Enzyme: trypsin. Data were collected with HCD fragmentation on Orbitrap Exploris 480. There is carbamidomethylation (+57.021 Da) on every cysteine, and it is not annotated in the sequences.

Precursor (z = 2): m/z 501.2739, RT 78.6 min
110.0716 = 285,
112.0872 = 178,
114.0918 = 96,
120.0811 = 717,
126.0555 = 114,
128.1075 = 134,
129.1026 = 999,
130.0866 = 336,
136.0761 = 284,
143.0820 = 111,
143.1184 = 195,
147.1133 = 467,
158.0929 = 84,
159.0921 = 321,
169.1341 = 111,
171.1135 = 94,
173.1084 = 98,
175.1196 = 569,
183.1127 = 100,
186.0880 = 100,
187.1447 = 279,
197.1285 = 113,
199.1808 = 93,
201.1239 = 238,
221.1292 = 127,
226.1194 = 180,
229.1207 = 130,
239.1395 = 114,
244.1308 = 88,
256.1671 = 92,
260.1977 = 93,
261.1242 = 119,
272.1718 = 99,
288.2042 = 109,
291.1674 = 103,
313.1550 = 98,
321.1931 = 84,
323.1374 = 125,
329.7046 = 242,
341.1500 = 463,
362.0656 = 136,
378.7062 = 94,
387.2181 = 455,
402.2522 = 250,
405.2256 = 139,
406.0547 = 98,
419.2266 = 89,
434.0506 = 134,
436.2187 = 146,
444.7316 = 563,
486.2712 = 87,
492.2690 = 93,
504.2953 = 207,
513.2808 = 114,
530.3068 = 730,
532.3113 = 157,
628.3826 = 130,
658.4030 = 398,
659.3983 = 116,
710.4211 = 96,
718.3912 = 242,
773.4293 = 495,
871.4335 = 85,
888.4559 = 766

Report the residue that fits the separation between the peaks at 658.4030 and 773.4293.
Subtraction gives 115.0263, which matches the residue mass of aspartate (D) (115.0269).

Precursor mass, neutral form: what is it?
1000.533 Da, which is the difference m/z − 1.00728 multiplied by 2.

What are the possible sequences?
IDDKQNLR 99%

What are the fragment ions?
175.1196 -> y1; 288.2042 -> y2; 530.3068 -> y4; 658.4030 -> y5; 329.7046 -> y5^2; 773.4293 -> y6; 387.2181 -> y6^2; 888.4559 -> y7; 444.7316 -> y7^2; 229.1207 -> b2; 158.0929 -> y1-NH3; 513.2808 -> y4-NH3; 321.1931 -> y5-NH3^2; 378.7062 -> y6-NH3^2; 871.4335 -> y7-NH3; 436.2187 -> y7-NH3^2; 201.1239 -> a2; 492.2690 -> precursor-H2O^2; 112.0872 -> imm(R-NH3)

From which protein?
thioredoxin-dependent peroxiredoxin (692638, A0A8R2G729), residues 181 to 188.

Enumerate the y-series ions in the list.
y1, y2, y4, y5, y6 and y7.